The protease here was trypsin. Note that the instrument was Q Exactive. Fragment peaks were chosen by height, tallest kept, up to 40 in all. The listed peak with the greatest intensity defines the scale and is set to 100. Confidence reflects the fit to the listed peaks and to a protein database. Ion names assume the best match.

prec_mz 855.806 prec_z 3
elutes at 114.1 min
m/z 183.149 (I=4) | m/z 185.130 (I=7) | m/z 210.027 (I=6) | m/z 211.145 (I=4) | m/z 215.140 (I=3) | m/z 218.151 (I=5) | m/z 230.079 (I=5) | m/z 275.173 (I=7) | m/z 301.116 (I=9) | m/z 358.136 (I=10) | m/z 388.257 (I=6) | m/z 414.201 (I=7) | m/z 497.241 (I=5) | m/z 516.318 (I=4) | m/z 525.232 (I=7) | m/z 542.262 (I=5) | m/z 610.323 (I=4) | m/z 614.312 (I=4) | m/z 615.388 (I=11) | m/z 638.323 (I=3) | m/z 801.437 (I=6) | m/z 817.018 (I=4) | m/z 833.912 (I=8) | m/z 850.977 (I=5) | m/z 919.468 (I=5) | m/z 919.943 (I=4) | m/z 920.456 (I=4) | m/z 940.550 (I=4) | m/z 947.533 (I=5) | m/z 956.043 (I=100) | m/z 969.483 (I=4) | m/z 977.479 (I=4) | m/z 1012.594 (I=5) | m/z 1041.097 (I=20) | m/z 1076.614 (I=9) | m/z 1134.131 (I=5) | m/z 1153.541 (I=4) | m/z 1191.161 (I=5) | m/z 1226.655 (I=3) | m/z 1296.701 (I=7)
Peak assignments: 218.15 is y2; 275.17 is y3; 388.26 is y4; 516.32 is y6; 615.39 is y7; 940.55 is y10; 801.44 is y15^2+; 850.98 is y16^2+; 956.04 is y18^2+; 1012.59 is y19^2+; 1041.10 is y20^2+; 1076.61 is y21^2+; 1134.13 is y22^2+; 1191.16 is y23^2+; 185.13 is b2; 414.20 is b4; 542.26 is b6; 525.23 is b6-17; 638.32 is b7-17; 947.53 is b10-17; 183.15 is int. IP-28; 211.15 is int. IP; 230.08 is int. ND; 301.12 is int. AND; 358.14 is int. NDAG
Sequence: LANDAGIPIVYVNREPIDVGALGAK - high, 99%
Molecular formula: C115H189N31O35; Explained intensity: 79%; Bond coverage: 14 of 24; Order not fixed by the main ion series: L1-A2, P8-I9, Y11-E15, P16-D18, G20-A21, A24-K25